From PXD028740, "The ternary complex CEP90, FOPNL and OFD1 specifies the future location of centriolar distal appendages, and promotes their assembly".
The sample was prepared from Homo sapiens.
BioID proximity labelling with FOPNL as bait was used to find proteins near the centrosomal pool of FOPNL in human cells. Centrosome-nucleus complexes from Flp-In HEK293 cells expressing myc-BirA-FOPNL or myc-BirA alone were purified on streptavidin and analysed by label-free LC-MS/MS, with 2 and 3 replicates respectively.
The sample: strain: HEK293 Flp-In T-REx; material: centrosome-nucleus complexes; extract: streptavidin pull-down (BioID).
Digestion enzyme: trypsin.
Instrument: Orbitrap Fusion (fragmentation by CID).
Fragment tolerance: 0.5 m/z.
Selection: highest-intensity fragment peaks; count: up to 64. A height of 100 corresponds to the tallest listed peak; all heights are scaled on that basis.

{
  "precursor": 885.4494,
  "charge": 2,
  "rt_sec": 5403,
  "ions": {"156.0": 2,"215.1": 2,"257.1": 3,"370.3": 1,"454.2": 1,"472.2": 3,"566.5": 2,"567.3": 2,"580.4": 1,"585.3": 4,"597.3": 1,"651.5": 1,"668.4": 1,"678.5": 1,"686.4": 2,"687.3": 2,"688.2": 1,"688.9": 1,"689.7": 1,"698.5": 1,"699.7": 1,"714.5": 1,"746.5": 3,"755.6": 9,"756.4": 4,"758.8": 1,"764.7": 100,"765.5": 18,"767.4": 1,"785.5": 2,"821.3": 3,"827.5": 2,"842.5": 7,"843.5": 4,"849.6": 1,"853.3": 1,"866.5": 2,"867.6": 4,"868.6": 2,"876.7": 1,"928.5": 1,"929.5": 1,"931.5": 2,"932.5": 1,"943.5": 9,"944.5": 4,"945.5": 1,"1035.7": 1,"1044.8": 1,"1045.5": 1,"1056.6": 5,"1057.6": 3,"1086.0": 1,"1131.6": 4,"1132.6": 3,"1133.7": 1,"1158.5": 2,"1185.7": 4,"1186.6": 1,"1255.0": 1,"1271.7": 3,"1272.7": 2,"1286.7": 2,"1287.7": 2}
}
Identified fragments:
| m/z | ion |
|---|---|
| 257.1 | y2 |
| 370.3 | y3 |
| 842.5 | y8 |
| 943.5 | y9 |
| 472.2 | y9++ |
| 1056.6 | y10 |
| 1185.7 | y11 |
| 1286.7 | y12 |
| 764.7 | y15++ |
| 585.3 | b6 |
| 755.6 | y15-H2O++ |
| 215.1 | a2 |
| 686.4 | a7 |
| 843.5 | y8 isotope |
| 944.5 | y9 isotope |
| 1057.6 | y10 isotope |
| 1186.6 | y11 isotope |
Rank 1: ELPGSTELTGSTNLITH (99%)
Mods: none | Calculated mass: 1768.8843 Da | Share of listed intensity explained: 62% | Backbone bonds with an ion: 8 of 16 | Organism: Homo sapiens | Cleavage: one end was not made by the enzyme | Order taken from the database: E1-L2, P3-S5, G10-L14, T16-H17